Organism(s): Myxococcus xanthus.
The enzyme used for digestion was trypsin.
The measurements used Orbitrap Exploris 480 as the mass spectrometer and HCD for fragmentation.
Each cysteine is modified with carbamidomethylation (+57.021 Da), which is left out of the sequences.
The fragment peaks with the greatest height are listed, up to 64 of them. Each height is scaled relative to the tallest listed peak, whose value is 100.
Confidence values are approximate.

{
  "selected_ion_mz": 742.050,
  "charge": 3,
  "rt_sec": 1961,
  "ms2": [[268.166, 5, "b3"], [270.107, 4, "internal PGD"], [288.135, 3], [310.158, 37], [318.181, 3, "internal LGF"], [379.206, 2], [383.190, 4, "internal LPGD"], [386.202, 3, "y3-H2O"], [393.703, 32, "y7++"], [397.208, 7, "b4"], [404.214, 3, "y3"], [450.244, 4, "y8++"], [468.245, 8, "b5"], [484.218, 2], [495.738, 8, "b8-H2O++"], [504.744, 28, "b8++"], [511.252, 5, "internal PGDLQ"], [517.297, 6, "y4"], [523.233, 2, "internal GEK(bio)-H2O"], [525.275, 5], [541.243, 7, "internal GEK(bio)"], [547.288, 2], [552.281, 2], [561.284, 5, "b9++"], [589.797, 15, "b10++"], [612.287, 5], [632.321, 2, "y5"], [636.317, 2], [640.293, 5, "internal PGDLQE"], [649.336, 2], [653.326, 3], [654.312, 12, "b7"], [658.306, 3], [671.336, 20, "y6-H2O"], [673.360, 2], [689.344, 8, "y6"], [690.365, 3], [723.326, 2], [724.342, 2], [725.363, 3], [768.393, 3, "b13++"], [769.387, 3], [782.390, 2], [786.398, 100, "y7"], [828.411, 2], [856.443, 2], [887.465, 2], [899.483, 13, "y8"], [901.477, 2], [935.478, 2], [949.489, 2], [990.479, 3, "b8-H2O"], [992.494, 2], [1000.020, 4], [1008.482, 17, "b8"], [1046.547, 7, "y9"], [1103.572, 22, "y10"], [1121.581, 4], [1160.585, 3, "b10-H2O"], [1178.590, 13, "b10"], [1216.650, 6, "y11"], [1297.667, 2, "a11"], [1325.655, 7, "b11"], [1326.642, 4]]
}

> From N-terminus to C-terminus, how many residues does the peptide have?
Its length is 19 residues.

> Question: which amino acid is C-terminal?
Lysine (K).

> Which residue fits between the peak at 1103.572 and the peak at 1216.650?
The distance between the peaks is 113.078, which fits the residue mass of leucine or isoleucine (L/I), 113.084.

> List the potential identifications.
PAVEAGEK(bio)LGFLPGDLQEK
Confidence in the match: 90%
Competing matches: none close

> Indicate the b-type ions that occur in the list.
b3, b4, b5, b7, b8, b9, b10, b11 and b13.